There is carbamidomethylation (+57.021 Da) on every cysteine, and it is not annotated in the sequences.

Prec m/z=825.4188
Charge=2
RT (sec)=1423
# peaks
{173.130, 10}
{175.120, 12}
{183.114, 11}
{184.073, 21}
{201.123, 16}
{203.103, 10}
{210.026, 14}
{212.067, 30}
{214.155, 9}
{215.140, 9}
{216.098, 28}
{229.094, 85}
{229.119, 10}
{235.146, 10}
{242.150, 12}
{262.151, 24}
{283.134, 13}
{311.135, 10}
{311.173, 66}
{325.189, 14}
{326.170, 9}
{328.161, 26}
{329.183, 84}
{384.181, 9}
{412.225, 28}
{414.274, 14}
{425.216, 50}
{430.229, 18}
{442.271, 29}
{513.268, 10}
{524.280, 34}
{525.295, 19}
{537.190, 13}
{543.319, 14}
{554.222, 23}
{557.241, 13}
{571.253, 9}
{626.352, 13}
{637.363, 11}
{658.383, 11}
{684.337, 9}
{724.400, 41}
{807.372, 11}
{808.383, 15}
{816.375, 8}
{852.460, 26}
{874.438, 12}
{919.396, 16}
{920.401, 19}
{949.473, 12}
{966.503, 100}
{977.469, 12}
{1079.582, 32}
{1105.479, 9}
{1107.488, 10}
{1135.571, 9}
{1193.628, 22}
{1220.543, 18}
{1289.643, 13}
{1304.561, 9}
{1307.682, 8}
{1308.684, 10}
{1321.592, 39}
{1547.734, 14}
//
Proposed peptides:
1. LDNNNINQSIVYSR (firm)
Modified residues: none
Calculated monoisotopic mass: 1648.8169 Da
Matched intensity: 46%
Backbone bonds with an ion: 12 of 13
Precursor neutral mass: 1648.823 Da
Assignments:
- y_1, 175.120
- a_2, 201.123
- b_2, 229.119
- y_2, 262.151
- internal QSI-H2O, 311.173
- internal QSI, 329.183
- y_3, 425.216
- y_4, 524.280
- b_5-NH3, 554.222
- b_5, 571.253
- y_5, 637.363
- b_6, 684.337
- y_6, 724.400
- y_7, 852.460
- y_8-NH3, 949.473
- y_8, 966.503
- y_9, 1079.582
- y_10, 1193.628
- y_11-H2O, 1289.643
- y_11, 1307.682
- y_11 iso1, 1308.684

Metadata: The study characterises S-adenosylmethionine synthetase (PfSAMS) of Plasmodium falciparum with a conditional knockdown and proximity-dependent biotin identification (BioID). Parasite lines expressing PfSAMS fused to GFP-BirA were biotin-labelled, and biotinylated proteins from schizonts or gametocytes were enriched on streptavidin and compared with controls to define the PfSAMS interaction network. Biotin labelling (50 µM); streptavidin bead enrichment; SP3 tryptic digestion; nanoLC on HSS-T3 C18 with a 40-min gradient; Orbitrap Exploris 480 positive-mode DDA Top10; label-free quantification in MaxQuant; three technical replicates. The sample: organism: Plasmodium falciparum; strain: NF54; extract: streptavidin pull-down of biotinylated proteins; method: nanoLC-MS/MS Orbitrap Exploris 480 DDA positive mode. Protein cleavage by trypsin. Fragmentation: HCD.